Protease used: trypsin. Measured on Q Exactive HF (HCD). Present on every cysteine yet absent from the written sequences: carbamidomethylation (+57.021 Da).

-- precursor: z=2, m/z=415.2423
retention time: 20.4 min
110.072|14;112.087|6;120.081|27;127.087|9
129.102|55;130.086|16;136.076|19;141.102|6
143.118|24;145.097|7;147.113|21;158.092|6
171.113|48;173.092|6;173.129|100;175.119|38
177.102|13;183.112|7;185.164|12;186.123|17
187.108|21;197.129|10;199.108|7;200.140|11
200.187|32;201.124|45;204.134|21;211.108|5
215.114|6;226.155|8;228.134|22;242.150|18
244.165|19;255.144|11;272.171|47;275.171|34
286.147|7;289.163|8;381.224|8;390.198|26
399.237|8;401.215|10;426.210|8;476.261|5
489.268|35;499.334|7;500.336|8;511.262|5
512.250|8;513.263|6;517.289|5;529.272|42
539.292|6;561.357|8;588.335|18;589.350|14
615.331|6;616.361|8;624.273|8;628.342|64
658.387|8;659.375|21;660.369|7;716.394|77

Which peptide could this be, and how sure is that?
1) IGAVVDAGK | very high, 99%

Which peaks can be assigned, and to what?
[(716.394, "y8"), (129.102, "y1-H2O"), (171.113, "b2"), (489.268, "y5"), (275.171, "y3"), (390.198, "y4"), (143.118, "a2"), (228.134, "internal-GAV"), (147.113, "y1"), (187.108, "y2-NH3"), (204.134, "y2"), (659.375, "y7"), (242.150, "b3"), (588.335, "y6"), (186.123, "y2-H2O"), (130.086, "y1-NH3")]

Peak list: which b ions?
b2 and b3.

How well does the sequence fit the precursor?
The m/z should be 415.2425 in theory, so the error is -0.6 ppm.

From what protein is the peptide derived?
Spectrin alpha chain (GEV33_009626, A0A8J6HEM6), residues 844 to 852.